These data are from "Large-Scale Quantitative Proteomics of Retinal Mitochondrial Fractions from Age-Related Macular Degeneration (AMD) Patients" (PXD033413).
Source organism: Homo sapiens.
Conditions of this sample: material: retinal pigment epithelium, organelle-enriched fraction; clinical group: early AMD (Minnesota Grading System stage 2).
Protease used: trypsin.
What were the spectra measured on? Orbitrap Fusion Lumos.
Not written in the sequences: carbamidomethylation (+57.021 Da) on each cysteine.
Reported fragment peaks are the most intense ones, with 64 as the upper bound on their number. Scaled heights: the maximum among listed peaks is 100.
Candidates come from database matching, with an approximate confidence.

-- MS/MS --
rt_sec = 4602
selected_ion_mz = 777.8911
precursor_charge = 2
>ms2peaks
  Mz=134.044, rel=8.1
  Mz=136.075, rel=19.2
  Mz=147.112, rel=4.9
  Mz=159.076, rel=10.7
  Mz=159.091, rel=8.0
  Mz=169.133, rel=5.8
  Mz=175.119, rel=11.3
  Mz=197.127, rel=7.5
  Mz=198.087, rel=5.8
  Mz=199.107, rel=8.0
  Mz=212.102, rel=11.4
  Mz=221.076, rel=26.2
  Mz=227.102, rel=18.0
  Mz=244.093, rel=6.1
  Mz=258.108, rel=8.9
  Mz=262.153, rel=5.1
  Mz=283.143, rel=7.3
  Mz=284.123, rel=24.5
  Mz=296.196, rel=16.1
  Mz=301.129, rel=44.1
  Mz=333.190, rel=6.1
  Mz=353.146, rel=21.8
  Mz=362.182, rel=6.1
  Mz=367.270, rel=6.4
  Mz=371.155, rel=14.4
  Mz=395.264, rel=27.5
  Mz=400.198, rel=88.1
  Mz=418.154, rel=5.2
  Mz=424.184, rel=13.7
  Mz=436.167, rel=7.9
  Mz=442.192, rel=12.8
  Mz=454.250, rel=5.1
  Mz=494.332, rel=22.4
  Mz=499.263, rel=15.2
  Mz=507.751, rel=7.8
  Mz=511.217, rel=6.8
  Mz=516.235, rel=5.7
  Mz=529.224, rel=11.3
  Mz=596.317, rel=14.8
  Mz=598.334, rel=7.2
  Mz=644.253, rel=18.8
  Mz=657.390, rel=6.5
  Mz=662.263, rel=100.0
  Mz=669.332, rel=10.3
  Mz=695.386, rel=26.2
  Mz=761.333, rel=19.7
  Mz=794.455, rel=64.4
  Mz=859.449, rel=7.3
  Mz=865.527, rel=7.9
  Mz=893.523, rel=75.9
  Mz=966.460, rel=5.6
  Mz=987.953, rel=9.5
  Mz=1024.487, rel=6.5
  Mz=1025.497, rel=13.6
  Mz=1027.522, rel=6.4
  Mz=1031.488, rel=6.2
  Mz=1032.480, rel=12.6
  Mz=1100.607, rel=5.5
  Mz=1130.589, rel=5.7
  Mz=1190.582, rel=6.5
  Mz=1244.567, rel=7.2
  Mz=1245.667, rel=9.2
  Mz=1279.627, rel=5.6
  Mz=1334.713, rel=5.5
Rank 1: YHVPVVVVPEGSASD, confident, 99%
Error: -3.2 ppm
Bonds covered: 9 of 14
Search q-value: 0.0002
Precursor neutral mass: 1553.768 Da
Cleavage: one end was not made by the enzyme
Residues the ladder does not order: Y1-H2, P4-V5, P9-E10, G11-A13
Interpreted peaks:
y1	134.044
imm(Y)	136.075
int(SA)	159.076
int(VP-CO)	169.133
int(VP)	197.127
int(PE-CO)	199.107
y2	221.076
int(PE)	227.102
int(PEG)	284.123
int(VPV)	296.196
b2	301.129
int(PEGS)	371.155
int(VPVV)	395.264
b3	400.198
y5-H2O	418.154
y5	436.167
int(PEGSA)	442.192
int(PVVVV)	494.332
int(PEGSAS)	529.224
b5	596.317
y7-H2O	644.253
y7	662.263
b6	695.386
y8	761.333
b7	794.455
a8	865.527
b8	893.523
b12-H2O	1245.667
b13	1334.713